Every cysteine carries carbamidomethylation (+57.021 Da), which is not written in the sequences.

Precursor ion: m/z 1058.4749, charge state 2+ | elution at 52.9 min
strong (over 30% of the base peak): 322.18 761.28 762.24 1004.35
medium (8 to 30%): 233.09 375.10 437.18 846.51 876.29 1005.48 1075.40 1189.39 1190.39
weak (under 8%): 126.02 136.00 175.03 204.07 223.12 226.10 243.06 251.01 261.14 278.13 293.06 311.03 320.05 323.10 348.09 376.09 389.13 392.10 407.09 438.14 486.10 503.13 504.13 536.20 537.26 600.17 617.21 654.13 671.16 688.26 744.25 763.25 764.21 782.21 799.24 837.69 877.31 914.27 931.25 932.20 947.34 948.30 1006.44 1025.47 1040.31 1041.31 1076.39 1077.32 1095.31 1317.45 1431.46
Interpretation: YSSSPYNQNAGADPQVDFR
Reliability: firm, 99%
Mods: none
Formula: C91H130N26O33
Theoretical neutral mass: 2114.9294 Da
Precursor error: +2.8 ppm
Stretches of unproven order: Y1-S2, P5-Y6, P14-Q15
Peak identities: y1 175.03 | y2 322.18 | y3 437.18 | y4 536.20 | y6 761.28 | y7 876.29 | y8 947.34 | y9 1004.35 | y10 1075.40 | y11 1189.39 | y12 1317.45 | y13 1431.46 | y15++ 846.51 | b2 251.01 | b7 799.24 | b9 1041.31 | y6-NH3 744.25 | b2-H2O 233.09 | b3-H2O 320.05 | b4-H2O 407.09 | b7-NH3 782.21 | b10-NH3 1095.31 | a2 223.12 | y3 isotope 438.14 | y6 isotope 762.24 | y7 isotope 877.31 | y8 isotope 948.30 | y9 isotope 1005.48 | y10 isotope 1076.39 | y11 isotope 1190.39

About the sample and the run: Source species: Exaiptasia diaphana. Recorded for this sample: material: host tissue fraction (symbionts removed). Cleavage enzyme: trypsin. The peptide ions were fragmented by HCD; the mass spectrometer was Orbitrap Fusion Lumos. Low-resolution MS/MS; allow 0.5 m/z on fragment masses.